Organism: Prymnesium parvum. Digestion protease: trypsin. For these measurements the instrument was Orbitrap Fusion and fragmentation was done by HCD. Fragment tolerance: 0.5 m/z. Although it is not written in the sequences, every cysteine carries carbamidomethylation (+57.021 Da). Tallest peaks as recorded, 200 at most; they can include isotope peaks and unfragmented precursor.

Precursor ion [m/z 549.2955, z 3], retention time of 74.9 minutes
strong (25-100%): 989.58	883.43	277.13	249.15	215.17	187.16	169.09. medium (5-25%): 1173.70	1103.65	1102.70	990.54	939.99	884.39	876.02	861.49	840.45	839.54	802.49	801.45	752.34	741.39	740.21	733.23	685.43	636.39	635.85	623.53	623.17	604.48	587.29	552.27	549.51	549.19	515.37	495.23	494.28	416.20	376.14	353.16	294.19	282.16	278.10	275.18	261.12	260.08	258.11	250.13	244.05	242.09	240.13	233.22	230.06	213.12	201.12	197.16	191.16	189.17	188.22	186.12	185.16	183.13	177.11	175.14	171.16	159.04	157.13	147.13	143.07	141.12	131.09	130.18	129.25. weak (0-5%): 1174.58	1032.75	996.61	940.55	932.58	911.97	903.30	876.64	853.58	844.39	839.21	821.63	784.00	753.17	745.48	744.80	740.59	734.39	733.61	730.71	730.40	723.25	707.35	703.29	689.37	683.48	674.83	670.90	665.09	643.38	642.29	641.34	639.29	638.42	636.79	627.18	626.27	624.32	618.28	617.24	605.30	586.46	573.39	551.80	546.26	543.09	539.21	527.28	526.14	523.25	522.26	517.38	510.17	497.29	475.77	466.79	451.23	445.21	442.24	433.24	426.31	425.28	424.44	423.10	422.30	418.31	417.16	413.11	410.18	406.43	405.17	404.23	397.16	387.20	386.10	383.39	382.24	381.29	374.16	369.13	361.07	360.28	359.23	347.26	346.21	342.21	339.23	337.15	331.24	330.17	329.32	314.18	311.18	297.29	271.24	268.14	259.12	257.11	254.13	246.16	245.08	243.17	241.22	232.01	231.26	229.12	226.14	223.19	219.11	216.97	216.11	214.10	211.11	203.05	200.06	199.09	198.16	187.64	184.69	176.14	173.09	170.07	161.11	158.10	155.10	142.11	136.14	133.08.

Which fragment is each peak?
147.13	y1
275.18	y2
404.23	y3
517.38	y4
861.49	y7
932.58	y8
989.58	y9
1102.70	y10
1173.70	y11
635.85	y12(2+)
277.13	b2
258.11	y2-17
249.15	a2
990.54	y9 isotope
1103.65	y10 isotope
1174.58	y11 isotope

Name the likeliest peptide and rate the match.
FEVPAIGAQESLEKK
How sure: 99%
Close rivals: none

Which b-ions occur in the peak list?
b2.